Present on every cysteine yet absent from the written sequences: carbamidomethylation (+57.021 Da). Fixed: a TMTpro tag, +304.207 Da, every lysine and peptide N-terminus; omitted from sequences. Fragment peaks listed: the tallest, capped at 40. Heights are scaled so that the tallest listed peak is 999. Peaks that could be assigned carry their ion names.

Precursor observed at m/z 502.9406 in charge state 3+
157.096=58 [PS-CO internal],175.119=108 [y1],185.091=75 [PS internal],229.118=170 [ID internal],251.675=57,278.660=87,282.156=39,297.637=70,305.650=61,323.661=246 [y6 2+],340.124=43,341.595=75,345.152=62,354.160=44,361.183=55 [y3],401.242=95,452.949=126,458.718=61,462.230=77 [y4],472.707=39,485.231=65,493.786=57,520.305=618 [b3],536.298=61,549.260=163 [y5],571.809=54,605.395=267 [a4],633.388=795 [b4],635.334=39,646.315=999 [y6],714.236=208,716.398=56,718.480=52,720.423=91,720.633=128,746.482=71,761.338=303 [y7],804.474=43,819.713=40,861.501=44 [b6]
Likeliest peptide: TGGIIDPSTGER (0.99)
Precursor error: -0.7 ppm
Intensity explained: 69%
Precursor neutral mass: 1505.800 Da
Termini: one end was not made by the enzyme
Order not fixed by the main ion series: T1-G3, G10-E11

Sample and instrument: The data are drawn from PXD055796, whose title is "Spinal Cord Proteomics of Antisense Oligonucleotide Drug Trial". Species: Homo sapiens. Conditions of this sample: run type: fraction series; material: spinal cord tissue; extract: high-pH reversed-phase peptide fraction; fraction: 58. For digestion, trypsin was used. Instrument and fragmentation method: Orbitrap Astral, HCD.